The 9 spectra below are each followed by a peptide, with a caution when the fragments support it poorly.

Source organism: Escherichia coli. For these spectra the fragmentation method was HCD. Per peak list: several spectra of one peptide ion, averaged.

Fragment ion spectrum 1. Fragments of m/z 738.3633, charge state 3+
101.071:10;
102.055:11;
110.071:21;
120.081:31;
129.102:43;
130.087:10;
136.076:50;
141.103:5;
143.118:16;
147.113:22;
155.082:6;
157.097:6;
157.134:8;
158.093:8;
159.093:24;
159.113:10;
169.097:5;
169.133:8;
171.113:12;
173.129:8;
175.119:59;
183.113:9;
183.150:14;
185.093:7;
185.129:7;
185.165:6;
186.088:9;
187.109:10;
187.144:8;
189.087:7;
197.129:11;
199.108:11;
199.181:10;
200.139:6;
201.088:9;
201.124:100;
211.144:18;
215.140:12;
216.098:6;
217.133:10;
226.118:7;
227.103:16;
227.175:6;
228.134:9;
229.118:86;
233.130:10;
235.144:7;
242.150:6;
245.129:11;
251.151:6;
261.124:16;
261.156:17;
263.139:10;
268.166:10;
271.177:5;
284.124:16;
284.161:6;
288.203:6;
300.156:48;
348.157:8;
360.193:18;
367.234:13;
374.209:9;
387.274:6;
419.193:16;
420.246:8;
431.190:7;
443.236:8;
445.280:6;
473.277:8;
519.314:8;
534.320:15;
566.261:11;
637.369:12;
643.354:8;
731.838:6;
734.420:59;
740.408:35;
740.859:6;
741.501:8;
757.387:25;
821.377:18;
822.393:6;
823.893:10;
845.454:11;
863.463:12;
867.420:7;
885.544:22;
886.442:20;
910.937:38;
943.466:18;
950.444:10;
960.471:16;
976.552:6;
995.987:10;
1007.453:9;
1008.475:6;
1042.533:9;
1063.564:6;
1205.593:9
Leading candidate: DLAVSSGSACTSASLEPSYVLR, fairly confident, 90%
Elemental formula: C93H153N25O35S
Organism: Escherichia coli
Residues whose order the peaks leave open: D1-L2, V4-S14, S18-Y19
Fragment matches: immonium E at 102.055; immonium Y at 136.076; y(1)-NH3 at 158.093; y(1) at 175.119; a(2) at 201.124; internal GSA at 216.098; b(2) at 229.118; y(2)-NH3 at 271.177; y(2) at 288.203; b(3) at 300.156; internal PSY at 348.157; y(3) at 387.274; y(5) at 637.369; y(6) at 734.420; y(7)-H2O at 845.454; y(7) at 863.463; y(8) at 976.552

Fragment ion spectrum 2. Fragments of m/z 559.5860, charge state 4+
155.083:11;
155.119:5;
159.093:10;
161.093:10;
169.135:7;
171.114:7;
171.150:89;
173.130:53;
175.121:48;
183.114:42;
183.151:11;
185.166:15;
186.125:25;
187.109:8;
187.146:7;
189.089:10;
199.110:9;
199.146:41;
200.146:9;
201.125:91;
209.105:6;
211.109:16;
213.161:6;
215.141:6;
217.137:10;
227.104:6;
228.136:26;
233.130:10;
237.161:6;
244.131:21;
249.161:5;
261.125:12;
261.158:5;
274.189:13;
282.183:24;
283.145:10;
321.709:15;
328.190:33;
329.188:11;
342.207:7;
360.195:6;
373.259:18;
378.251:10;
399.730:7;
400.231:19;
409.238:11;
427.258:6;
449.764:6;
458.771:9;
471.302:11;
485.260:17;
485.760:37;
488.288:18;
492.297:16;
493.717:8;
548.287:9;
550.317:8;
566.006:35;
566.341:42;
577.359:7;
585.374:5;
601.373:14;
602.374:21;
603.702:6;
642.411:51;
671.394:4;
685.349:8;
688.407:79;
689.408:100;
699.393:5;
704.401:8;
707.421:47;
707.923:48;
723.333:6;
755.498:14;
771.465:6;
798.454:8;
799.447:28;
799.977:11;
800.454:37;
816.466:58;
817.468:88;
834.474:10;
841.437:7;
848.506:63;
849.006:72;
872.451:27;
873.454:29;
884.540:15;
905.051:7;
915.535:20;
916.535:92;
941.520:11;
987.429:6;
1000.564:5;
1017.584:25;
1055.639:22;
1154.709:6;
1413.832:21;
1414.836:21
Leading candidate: VVEVIPGKPYVGLELPNKKR, confident, 99%
Elemental formula: C104H175N27O27
Organism: Escherichia coli
Residues whose order the peaks leave open: P9-Y10, V11-L13, P16-K19
Fragment matches: a(2) at 171.150; y(1) at 175.121; b(2) at 199.146; b(2) isotope at 200.146; y(5)²⁺ at 321.709; b(3) at 328.190; b(3) isotope at 329.188; internal EVI at 342.207; internal PYV at 360.195; y(6)²⁺ at 378.251; b(4) at 427.258; internal KPYV at 488.288; y(15)³⁺ at 566.006; y(15)³⁺ isotope at 566.341; y(10)²⁺ at 577.359; y(16)³⁺ at 603.702; y(5) at 642.411; y(12)²⁺ at 707.421; y(12)²⁺ isotope at 707.923; y(6) at 755.498; y(13)²⁺ at 771.465; y(14)²⁺ at 799.977; y(15)²⁺ at 848.506; y(15)²⁺ isotope at 849.006; y(7) at 884.540; y(16)²⁺ at 905.051; y(12) at 1413.832; y(12) isotope at 1414.836

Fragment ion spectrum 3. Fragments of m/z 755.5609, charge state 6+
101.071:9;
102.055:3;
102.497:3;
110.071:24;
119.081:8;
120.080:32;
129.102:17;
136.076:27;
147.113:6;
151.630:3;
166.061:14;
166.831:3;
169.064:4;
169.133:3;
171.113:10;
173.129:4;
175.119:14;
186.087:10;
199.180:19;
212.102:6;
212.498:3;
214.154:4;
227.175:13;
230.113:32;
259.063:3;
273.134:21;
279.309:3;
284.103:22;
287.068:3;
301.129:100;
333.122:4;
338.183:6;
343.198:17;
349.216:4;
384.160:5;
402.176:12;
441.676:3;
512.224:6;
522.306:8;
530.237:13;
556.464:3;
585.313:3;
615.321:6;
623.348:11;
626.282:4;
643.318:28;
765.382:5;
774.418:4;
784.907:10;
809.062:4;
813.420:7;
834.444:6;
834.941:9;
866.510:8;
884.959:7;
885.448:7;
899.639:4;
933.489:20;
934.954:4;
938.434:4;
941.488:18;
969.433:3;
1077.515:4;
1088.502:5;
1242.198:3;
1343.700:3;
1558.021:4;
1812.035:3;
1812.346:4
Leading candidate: YHTQLLGQM(ox)PLHISLREDLDKGTPTVISRPESEFTAIYR, fairly confident, 90%
Elemental formula: C201H319N55O62S
Organism: Escherichia coli
Residues whose order the peaks leave open: Y1-H2, L6-G7, P10-T23, I27-F34, A36-I37
Fragment matches: immonium Q at 101.071; immonium E at 102.055; immonium H at 110.071; immonium F at 120.080; immonium Y at 136.076; internal LG at 171.113; y(1) at 175.119; internal GQ at 186.087; internal LL-CO at 199.180; internal TQ-H2O at 212.102; internal LL at 227.175; internal TQ at 230.113; a(2) at 273.134; b(2) at 301.129; internal GQM(ox) at 333.122; y(2) at 338.183; internal TQL at 343.198; b(3)-H2O at 384.160; b(3) at 402.176; b(4)-H2O at 512.224; y(4) at 522.306; b(4) at 530.237; a(5) at 615.321; y(5) at 623.348; b(5)-NH3 at 626.282; b(5) at 643.318; y(13)²⁺ at 784.907; b(7) at 813.420; y(14)²⁺ at 834.444; y(14)²⁺ isotope at 834.941; y(15)²⁺ at 884.959; y(15)²⁺ isotope at 885.448; y(16)²⁺ at 933.489; b(8) at 941.488; b(9) at 1088.502

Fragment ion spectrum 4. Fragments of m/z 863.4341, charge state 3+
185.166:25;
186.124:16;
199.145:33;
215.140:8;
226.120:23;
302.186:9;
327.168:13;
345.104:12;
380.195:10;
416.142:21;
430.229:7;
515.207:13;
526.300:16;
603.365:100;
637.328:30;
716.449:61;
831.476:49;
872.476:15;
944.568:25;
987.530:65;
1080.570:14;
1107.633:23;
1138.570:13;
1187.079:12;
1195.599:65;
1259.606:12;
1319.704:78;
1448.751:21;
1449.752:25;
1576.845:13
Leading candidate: VVN(deam)DN(deam)APQTAKEPDYLDIPAFLR, confident, 99%
Elemental formula: C116H178N28O39
Organism: Escherichia coli
Residues whose order the peaks leave open: N3-A6, P7-A10, P13-D14, P19-R23
Fragment matches: b(2) at 199.145; internal PQ at 226.120; y(5)²⁺ at 302.186; internal PQT at 327.168; internal TAKE at 430.229; internal PQTAK at 526.300; y(5) at 603.365; y(6) at 716.449; y(7) at 831.476; y(8) at 944.568; y(17)²⁺ at 987.530; y(9) at 1107.633; y(21)-NH3²⁺ at 1187.079; y(11) at 1319.704; y(12) at 1448.751; y(12) isotope at 1449.752; y(13) at 1576.845

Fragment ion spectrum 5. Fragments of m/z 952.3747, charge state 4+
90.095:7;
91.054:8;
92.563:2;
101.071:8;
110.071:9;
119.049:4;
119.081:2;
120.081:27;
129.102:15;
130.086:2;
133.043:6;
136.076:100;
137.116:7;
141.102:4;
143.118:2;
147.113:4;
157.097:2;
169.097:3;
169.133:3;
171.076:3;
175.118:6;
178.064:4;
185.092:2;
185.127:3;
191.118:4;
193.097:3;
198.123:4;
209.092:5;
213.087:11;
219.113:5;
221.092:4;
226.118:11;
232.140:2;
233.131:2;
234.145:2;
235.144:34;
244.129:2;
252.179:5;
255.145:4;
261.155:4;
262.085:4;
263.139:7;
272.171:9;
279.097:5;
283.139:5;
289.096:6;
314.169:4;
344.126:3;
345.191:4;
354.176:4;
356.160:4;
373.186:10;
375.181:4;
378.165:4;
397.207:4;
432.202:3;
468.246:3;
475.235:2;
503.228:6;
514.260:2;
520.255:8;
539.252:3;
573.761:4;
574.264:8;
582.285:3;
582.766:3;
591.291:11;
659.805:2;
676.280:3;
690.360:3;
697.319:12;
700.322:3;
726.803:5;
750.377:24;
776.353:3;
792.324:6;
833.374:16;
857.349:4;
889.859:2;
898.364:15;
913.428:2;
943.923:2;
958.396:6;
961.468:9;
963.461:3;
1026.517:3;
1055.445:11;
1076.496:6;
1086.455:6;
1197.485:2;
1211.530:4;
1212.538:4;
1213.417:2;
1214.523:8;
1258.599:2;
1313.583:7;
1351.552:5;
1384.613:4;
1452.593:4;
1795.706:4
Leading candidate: VYDTDDEENHQEFTC(cam)QPDMTC(cam)DDKGC(cam)QLCPR, fairly confident, 90%
Elemental formula: C152H228N44O61S5
Organism: Escherichia coli
Residues whose order the peaks leave open: V1-Y2, T4-Q16, P17-D18, C21-D22, C26-L28
Fragment matches: immonium Q at 101.071; immonium H at 110.071; immonium F at 120.081; immonium C(cam) at 133.043; immonium Y at 136.076; y(1) at 175.118; internal PD-CO at 185.092; internal QP-CO at 198.123; internal PD at 213.087; internal QP at 226.118; a(2) at 235.144; internal DK at 244.129; y(2)-NH3 at 255.145; internal TC(cam) at 262.085; b(2) at 263.139; y(2) at 272.171; internal YD at 279.097; internal C(cam)Q at 289.096; internal PDM at 344.126; y(3) at 375.181; b(3) at 378.165; y(11)²⁺ at 676.280; y(12)²⁺ at 726.803; y(6) at 776.353; y(13)²⁺ at 792.324; y(7) at 833.374; y(15)²⁺ at 898.364; y(8) at 961.468; y(9) at 1076.496; y(11) at 1351.552; y(12) at 1452.593; y(15) at 1795.706

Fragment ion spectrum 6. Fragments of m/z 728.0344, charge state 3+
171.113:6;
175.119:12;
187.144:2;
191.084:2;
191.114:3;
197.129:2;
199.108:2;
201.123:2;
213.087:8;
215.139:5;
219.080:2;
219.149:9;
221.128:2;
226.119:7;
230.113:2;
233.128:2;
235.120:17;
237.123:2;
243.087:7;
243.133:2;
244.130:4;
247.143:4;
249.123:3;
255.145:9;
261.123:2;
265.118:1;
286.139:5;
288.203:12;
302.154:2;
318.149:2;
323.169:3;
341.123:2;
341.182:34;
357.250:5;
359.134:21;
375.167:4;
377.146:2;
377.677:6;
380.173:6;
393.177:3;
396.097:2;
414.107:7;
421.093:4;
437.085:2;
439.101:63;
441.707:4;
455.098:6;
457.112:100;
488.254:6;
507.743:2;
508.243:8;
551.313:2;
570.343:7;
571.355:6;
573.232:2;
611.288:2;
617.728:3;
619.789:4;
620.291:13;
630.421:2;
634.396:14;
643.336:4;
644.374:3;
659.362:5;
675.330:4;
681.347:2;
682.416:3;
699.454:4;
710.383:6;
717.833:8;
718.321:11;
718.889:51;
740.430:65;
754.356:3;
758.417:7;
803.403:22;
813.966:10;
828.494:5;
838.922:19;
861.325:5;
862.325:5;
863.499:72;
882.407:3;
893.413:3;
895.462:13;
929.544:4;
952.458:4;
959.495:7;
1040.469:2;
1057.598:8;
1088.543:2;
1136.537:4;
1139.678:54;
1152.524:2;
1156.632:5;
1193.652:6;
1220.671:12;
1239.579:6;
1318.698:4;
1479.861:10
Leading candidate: YTQIAPTSRGDVQAYQDIR, fairly confident, 90%
Elemental formula: C94H148N28O32
Organism: Escherichia coli
Residues whose order the peaks leave open: Y1-T2, P6-D17
Fragment matches: y(1) at 175.119; a(2) at 237.123; b(2) at 265.118; y(2) at 288.203; b(3)-H2O at 375.167; b(3) at 393.177; b(4)-H2O at 488.254; y(14)²⁺ at 803.403; y(15)²⁺ at 838.922; y(16)²⁺ at 895.462; y(17)²⁺ at 959.495

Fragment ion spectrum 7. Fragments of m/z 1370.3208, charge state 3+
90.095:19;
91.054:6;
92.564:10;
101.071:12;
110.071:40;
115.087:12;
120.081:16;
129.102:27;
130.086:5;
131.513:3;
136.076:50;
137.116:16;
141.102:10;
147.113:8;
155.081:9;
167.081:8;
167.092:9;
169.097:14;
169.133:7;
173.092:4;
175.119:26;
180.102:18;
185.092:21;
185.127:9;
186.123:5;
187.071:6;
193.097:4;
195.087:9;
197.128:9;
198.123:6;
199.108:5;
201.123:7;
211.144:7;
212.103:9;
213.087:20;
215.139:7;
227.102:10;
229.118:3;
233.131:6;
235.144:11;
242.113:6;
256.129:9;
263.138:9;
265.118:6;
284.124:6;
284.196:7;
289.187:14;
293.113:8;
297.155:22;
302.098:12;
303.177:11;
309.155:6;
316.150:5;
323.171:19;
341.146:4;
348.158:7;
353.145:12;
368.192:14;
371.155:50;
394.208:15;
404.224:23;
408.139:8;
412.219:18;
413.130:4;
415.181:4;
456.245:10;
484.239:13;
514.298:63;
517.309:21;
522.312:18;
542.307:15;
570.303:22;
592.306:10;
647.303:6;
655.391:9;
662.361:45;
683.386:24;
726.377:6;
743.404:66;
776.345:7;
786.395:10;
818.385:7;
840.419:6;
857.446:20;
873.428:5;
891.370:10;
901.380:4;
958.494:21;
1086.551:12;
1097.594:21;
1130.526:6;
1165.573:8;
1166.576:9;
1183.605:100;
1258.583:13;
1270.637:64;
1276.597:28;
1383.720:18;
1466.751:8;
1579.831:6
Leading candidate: YVIGHLCSSSTQPASDIYEDEGILM(ox)ISPGATNPELTQR, fairly confident, 90%
Elemental formula: C176H278N46O63S2
Organism: Escherichia coli
Residues whose order the peaks leave open: Y1-V2, I3-H5, S9-Q12, P13-M25, G29-A30, P33-E34
Fragment matches: immonium Q at 101.071; immonium H at 110.071; immonium Y at 136.076; internal PA-CO at 141.102; internal PG at 155.081; internal SP-H2O at 167.081; internal GH-CO at 167.092; internal PA at 169.097; internal AT at 173.092; y(1) at 175.119; internal SP at 185.092; internal EG at 187.071; internal GH at 195.087; internal LT-H2O at 197.128; internal PE-CO at 199.108; internal IS at 201.123; internal NP at 212.103; internal LT at 215.139; internal PE at 227.102; internal DI at 229.118; a(2) at 235.144; internal SPG at 242.113; internal PAS at 256.129; b(2) at 263.138; internal YE-CO at 265.118; internal GIL at 284.196; internal YE at 293.113; internal QPA at 297.155; internal DEG at 302.098; y(2) at 303.177; internal SDI at 316.150; internal NPE at 341.146; internal M(ox)IS at 348.158; internal PASD at 371.155; y(3) at 404.224; internal YED at 408.139; internal DEGI at 415.181; internal PASDI at 484.239; y(4) at 517.309; a(5) at 542.307; b(5) at 570.303; y(11)²⁺ at 592.306; internal PASDIY at 647.303; a(6) at 655.391; b(6) at 683.386; y(6)-NH3 at 726.377; y(6) at 743.404; b(7) at 786.395; y(7)-NH3 at 840.419; y(7) at 857.446; b(8) at 873.428; y(8) at 958.494; y(10) at 1086.551; b(11)-H2O at 1130.526; y(11)-NH3 at 1166.576; y(11) at 1183.605; b(12)-H2O at 1258.583; y(12) at 1270.637; b(12) at 1276.597; y(13) at 1383.720; y(14)-CH4SO at 1466.751; y(15)-CH4SO at 1579.831

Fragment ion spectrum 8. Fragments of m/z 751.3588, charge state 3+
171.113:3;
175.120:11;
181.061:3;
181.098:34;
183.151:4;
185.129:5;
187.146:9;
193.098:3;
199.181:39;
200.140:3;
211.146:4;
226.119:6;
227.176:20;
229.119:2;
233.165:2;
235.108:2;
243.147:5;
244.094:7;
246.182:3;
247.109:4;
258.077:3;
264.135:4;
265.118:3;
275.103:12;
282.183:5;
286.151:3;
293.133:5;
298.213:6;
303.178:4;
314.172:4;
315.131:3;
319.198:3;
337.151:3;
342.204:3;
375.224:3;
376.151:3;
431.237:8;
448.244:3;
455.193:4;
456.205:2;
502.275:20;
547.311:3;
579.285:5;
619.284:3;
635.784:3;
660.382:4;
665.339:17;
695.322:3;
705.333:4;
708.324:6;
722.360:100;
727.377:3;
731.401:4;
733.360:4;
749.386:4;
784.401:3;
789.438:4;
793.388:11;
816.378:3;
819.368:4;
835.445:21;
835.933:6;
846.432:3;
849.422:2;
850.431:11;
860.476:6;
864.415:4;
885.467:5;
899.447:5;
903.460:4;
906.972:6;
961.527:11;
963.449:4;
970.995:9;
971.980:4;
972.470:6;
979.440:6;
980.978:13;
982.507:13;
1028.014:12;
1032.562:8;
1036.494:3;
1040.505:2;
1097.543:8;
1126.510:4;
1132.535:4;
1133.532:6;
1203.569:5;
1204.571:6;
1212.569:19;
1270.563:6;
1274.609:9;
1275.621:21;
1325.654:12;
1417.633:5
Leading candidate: YQYTENKIDDFIGYAQQR, confident, 99%
Elemental formula: C101H146N26O33
Residues whose order the peaks leave open: Y1-Q2, T4-E5
Fragment matches: internal IG at 171.113; y(1) at 175.120; internal ID at 229.119; internal YA at 235.108; internal NK at 243.147; internal EN at 244.094; internal YT-H2O at 247.109; a(2) at 264.135; internal YT at 265.118; b(2)-NH3 at 275.103; y(2)-NH3 at 286.151; y(2) at 303.178; y(3) at 431.237; b(3) at 455.193; y(4) at 502.275; b(10)²⁺ at 635.784; y(5) at 665.339; y(6)-NH3 at 705.333; y(6) at 722.360; y(12)²⁺ at 727.377; y(13)²⁺ at 784.401; y(7) at 835.445; y(15)²⁺ at 899.447; y(16)-H2O²⁺ at 971.980; y(16)-NH3²⁺ at 972.470; y(16)²⁺ at 980.978; y(8) at 982.507; y(17)-NH3²⁺ at 1036.494; b(8) at 1040.505; y(9) at 1097.543; y(10) at 1212.569; b(10) at 1270.563; y(11) at 1325.654; b(11) at 1417.633

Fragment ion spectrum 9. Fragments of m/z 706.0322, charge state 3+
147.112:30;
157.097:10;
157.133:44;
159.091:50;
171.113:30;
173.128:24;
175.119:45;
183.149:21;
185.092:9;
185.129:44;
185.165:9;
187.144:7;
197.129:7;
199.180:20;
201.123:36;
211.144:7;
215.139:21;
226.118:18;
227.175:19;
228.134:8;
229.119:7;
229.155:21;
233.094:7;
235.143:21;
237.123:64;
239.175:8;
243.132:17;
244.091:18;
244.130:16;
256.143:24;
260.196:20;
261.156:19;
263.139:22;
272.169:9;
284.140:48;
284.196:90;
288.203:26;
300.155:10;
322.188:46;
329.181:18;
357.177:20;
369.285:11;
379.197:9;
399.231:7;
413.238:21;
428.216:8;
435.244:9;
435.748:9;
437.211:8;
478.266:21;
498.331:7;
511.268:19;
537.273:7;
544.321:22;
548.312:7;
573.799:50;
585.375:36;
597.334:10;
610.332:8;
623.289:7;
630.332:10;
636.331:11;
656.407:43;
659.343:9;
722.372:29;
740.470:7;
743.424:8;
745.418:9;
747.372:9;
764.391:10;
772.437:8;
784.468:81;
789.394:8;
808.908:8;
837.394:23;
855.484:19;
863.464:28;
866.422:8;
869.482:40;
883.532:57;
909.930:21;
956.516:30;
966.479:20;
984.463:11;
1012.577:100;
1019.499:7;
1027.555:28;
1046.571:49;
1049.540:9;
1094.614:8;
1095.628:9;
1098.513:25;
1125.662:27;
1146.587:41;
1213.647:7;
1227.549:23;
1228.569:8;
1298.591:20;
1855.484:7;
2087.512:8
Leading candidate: YVIANNN(deam)LWASPLDQQLR, doubtful, 35%; else YVIANN(deam)NLWASPLDQQLR, doubtful, 35%; else YVIAN(deam)NNLWASPLDQQLR, doubtful, 30%
Positional isomers that this scan does not fully resolve.
Organism: Escherichia coli
Fragment matches for the first candidate: immonium W at 159.091; y(1) at 175.119; a(2) at 235.143; b(2) at 263.139; y(2) at 288.203; y(3)-NH3 at 399.231; y(7)²⁺ at 435.244; y(7)²⁺ isotope at 435.748; y(4) at 544.321; y(5) at 659.343; y(6) at 772.437; y(7) at 869.482; y(8) at 956.516; y(9) at 1027.555; y(10) at 1213.647